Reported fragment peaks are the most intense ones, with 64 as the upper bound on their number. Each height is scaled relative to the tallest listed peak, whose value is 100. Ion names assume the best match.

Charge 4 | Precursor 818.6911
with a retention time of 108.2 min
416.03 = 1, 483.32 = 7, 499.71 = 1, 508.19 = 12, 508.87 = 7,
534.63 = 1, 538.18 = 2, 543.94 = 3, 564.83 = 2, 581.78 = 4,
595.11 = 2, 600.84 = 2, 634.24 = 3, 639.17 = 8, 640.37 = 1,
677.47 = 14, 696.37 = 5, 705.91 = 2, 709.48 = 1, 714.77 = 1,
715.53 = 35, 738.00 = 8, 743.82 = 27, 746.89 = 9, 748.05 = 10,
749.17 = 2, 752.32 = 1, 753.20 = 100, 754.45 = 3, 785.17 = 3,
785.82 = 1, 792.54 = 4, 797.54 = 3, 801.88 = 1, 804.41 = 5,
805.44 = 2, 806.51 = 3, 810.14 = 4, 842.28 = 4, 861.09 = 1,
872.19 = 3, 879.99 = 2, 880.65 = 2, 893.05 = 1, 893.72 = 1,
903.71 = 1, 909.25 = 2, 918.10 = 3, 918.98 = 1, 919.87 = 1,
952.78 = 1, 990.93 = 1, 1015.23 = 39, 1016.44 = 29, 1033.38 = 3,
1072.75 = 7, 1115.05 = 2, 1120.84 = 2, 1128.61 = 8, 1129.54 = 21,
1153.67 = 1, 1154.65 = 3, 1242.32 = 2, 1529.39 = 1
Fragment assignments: y9++ 508.19, y5 634.24, b16+++ 677.47, b10++ 696.37, b17+++ 715.53, b11++ 746.89, y6 748.05, y6 13C 749.17, b18+++ 753.20, y8 918.10, y8 13C 918.98, y9 1015.23, b18++ 1129.54
Putative peptide: [TMT6plex]-HLDRVDSILLTHIGDDNLPGINSMLQR, 0.99
Modified residues: a TMT 6/10/11-plex tag on the N-terminus
Molecular formula: C138[13C]4H236N41[15N]O44S
Mass error: +0.2 ppm
Intensity explained: 57%
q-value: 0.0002
Source protein: Microtubule-associated protein 1B (Map1b, P14873)
Location: 300-326
Order not fixed by the main ion series: H1-L10, H12-D16, G20-I21, S23-R27

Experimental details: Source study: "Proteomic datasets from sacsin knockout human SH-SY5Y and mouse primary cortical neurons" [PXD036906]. Material from Mus musculus was analysed. The digestion used trypsin. The spectra were recorded with CID fragmentation. MS2 resolution: low (0.5 m/z tolerance).